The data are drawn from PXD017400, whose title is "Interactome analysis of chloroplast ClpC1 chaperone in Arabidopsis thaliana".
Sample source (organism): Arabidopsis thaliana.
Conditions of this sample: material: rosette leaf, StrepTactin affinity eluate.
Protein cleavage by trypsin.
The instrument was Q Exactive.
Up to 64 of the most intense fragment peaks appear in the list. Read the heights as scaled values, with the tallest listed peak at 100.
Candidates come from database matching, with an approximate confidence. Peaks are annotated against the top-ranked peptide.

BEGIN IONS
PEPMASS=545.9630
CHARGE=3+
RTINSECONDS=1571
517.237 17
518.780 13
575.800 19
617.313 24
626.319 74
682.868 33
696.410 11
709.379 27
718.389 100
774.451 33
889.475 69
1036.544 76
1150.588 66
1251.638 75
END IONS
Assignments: 774.451 (y6); 889.475 (y7 +D); 1036.544 (y8 +F); 518.780 (y8²⁺); 1150.588 (y9 +N); 575.800 (y9²⁺); 1251.638 (y10 +T); 626.319 (y10²⁺); 682.868 (y11²⁺ +L); 718.389 (y12²⁺ +A); 617.313 (y10-H2O²⁺); 709.379 (y12-H2O²⁺)
Best hit: TVALTNFDTERLQK
Posterior probability: 99%
Formula: C71H118N20O24 | Calculated monoisotopic mass: 1634.8628 Da | Precursor error: +2.7 ppm | Share of listed intensity explained: 96% | Cleavages seen: 7 of 13 | Measured neutral mass: 1634.867 Da | Residues the ladder does not order: T1-V2, T9-K14